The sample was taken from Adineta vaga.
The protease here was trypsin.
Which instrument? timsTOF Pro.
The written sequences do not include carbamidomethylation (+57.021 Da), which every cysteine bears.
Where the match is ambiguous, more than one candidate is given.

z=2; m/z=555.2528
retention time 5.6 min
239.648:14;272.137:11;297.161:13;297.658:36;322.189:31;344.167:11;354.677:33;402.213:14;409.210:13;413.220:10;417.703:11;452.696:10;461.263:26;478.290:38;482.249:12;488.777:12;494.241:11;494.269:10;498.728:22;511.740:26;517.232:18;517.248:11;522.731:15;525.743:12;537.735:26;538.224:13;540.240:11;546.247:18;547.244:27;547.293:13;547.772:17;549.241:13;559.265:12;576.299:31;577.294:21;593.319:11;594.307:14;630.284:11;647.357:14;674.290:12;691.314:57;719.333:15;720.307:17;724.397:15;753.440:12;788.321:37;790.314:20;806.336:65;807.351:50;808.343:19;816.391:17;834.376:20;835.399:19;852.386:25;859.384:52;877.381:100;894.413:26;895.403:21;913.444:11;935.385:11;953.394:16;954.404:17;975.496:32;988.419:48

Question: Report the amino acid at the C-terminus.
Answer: R = arginine.

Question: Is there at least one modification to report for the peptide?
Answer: No, none.

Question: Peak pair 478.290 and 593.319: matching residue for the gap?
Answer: The gap is 115.029, which matches aspartate (D), residue mass 115.027.

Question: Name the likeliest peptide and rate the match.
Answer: SQADDDRFR
Match probability: 99%
Competing matches: n/a

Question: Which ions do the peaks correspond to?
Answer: 297.161 (y_4++), 322.189 (y_2), 354.677 (y_5++), 461.263 (y_3-NH3), 478.290 (y_3), 511.740 (y_8++), 546.247 (precursor-H2O++), 576.299 (y_4-NH3), 593.319 (y_4), 691.314 (y_5-NH3), 788.321 (b_7), 877.381 (y_7-NH3), 894.413 (y_7), 935.385 (b_8)

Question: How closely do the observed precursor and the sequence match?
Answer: Taking 555.2522 as the calculated m/z, the error equals +1.2 ppm.

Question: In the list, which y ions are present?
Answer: y2, y3, y4, y5, y7 and y8.

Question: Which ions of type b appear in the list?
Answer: b7 and b8.

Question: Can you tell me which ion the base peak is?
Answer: It is y_7-NH3 at m/z 877.381: the last 7 residues (ADDDRFR), charge 1+ after loss of ammonia.